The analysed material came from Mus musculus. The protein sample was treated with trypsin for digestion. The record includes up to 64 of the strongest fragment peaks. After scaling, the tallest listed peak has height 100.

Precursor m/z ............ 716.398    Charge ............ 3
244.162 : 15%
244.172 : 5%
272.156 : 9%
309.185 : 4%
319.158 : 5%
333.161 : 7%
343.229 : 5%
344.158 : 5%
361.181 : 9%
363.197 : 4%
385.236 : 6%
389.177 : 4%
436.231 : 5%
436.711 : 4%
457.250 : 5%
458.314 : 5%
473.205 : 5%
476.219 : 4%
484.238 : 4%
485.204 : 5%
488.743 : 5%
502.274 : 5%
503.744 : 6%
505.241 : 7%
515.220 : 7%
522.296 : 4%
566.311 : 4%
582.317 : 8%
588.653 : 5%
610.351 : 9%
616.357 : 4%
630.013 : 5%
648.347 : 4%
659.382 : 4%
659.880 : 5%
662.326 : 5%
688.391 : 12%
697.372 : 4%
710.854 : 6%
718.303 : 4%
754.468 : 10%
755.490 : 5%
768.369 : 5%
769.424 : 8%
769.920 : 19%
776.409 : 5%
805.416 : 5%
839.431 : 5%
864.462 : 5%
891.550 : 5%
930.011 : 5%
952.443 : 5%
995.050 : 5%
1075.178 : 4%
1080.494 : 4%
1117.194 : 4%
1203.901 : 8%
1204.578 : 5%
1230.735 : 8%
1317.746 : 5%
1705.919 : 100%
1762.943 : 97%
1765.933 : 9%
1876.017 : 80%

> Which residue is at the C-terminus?
K, that is, lysine.

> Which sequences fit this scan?
- [Carbamidomethyl]-TLLGPAYGSPIEHAQVLPVK, 85%
- anything else, 15%

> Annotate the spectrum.
y16 (1705.919), y17 (1762.943), y18 (1876.017), a2 (244.162), y7 (754.468), b6 (610.351), b2 (272.156), y11 (1230.735), y14++ (769.424), y12 (1317.746), y3 (343.229), y9-NH3++ (502.274), y8 (891.550), internal HAQV (436.231), y18-NH3++ (930.011), y12++ iso1 (659.880), y19++ (995.050), internal GPAY (389.177), y12++ (659.382), b13++ (697.372)

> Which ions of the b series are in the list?
b2, b6 and b13.

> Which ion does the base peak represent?
m/z 1705.919 is assigned as y16, that is, the last 16 residues (PAYGSPIEHAQVLPVK), charge 1+.